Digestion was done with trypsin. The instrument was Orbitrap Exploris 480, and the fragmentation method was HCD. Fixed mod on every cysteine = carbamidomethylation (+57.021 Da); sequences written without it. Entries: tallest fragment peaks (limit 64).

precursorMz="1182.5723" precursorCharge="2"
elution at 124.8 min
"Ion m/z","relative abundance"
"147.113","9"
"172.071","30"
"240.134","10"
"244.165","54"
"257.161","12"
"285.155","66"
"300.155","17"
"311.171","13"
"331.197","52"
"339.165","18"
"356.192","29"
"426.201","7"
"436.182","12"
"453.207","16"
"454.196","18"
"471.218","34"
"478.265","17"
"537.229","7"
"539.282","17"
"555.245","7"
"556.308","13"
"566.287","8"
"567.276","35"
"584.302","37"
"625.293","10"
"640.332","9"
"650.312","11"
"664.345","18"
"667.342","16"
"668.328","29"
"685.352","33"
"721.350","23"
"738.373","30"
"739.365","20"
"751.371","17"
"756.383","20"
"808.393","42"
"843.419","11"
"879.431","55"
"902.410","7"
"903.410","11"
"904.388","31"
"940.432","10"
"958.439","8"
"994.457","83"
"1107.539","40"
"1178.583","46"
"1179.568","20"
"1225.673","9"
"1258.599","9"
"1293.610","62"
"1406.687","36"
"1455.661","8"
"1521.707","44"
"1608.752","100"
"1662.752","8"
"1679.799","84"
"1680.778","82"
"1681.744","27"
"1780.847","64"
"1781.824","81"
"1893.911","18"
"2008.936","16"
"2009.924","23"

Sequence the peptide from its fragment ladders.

The precursor ion at m/z 1182.5723 carries charge 2+, so its neutral mass is 2363.130 Da.

y ladder (C-terminus first), start = water + proton (19.018):
y1 147.113: +128.095 = K
y2 244.165: +97.052 = P
y3 331.197: +87.032 = S
y4 478.265: +147.068 = F
y5 664.345: +186.080 = W
y6 751.371: +87.026 = S
y7 808.393: +57.022 = G
y8 879.431: +71.038 = A
y9 994.457: +115.026 = D
y10 1107.539: +113.082 = L/I
y11 1178.583: +71.044 = A
y12 1293.610: +115.027 = D
y13 1406.687: +113.077 = L/I
y14 1521.707: +115.020 = D
y15 1608.752: +87.045 = S
y16 1679.799: +71.047 = A
y17 1780.847: +101.048 = T
Whole peptide (MH+) minus the last y ion: 583.29 = an unresolved gap

b ladder, read from the N-terminal end, beginning with a proton (1.007):
b2 172.071: +171.064 = possibly G + N
b3 285.155: +113.084 = L/I
b4 356.192: +71.037 = A
b5 471.218: +115.026 = D
b6 584.302: +113.084 = L/I
b7 685.352: +101.050 = T
b8 756.383: +71.031 = A
b9 843.419: +87.036 = S
b10 958.439: +115.020 = D

From these steps alone: (171.064 Da)LADLTASDLDALDAGSWFSPK. Each L may be isoleucine.

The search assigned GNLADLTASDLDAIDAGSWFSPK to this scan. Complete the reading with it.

171.064 Da is GN, whose residues add up to 171.064.
Calculated mass 2363.128 Da; observed 2363.130 Da.

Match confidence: firm
Assignments: 147.113 -> y1, 172.071 -> b2, 244.165 -> y2, 257.161 -> a3, 285.155 -> b3, 300.155 -> LAD internal, 331.197 -> y3, 339.165 -> b4-NH3, 356.192 -> b4, 453.207 -> b5-H2O, 454.196 -> b5-NH3, 471.218 -> b5, 478.265 -> y4, 556.308 -> a6, 566.287 -> b6-H2O, 567.276 -> b6-NH3, 584.302 -> b6, 664.345 -> y5, 667.342 -> b7-H2O, 668.328 -> b7-NH3, 685.352 -> b7, 738.373 -> b8-H2O, 739.365 -> b8-NH3, 751.371 -> y6, 756.383 -> b8, 808.393 -> y7, 843.419 -> b9, 879.431 -> y8, 940.432 -> b10-H2O, 958.439 -> b10, 994.457 -> y9, 1107.539 -> y10, 1178.583 -> y11, 1293.610 -> y12, 1406.687 -> y13, 1521.707 -> y14, 1608.752 -> y15, 1662.752 -> y16-NH3, 1679.799 -> y16, 1780.847 -> y17, 1893.911 -> y18, 2008.936 -> y19, 2009.924 -> y19 iso1